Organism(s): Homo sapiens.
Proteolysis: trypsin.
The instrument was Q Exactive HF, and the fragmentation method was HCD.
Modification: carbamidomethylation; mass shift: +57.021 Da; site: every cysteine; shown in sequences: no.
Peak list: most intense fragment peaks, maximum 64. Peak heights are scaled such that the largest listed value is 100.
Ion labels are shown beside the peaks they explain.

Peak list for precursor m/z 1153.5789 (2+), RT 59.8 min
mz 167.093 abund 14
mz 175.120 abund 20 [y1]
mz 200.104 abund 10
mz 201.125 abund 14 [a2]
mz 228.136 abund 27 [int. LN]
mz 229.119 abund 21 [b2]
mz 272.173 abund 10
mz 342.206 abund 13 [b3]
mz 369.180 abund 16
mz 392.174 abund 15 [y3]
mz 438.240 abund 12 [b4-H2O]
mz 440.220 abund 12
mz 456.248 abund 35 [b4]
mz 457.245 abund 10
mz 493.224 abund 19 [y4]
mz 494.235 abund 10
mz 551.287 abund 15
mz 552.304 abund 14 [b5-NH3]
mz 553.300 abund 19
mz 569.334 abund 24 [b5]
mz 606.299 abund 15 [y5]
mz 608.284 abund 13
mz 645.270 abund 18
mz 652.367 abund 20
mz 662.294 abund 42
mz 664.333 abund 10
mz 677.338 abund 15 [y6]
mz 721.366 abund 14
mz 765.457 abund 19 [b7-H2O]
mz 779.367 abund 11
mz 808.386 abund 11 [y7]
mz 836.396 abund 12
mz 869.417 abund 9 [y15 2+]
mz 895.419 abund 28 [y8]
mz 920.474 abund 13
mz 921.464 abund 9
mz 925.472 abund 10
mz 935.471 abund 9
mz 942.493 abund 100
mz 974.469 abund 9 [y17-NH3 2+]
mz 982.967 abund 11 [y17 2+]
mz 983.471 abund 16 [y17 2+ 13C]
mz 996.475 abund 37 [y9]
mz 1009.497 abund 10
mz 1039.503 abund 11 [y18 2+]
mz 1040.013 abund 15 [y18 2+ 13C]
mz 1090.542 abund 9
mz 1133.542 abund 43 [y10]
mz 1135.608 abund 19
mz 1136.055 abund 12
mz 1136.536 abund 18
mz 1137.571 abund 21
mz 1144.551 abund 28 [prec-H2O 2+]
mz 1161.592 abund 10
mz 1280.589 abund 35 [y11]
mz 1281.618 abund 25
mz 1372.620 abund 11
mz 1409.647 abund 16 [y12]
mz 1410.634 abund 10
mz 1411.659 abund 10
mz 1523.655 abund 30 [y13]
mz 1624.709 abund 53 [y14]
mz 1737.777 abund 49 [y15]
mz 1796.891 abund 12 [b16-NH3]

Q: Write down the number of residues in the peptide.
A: Its length is 20 residues.

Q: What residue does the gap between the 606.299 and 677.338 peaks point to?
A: For a gap of 71.039, the match is alanine (A), with residue mass 71.037.

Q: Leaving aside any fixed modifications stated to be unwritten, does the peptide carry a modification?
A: No, there is none to report.

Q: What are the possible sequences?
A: EVLNILTNEFHTSMALTGCR
How sure: near certain, 99%

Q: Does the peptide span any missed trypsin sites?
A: There are none.

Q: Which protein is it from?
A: 2-Hydroxyacid oxidase 2 (HAO2, Q9NYQ3), residues 317 to 336.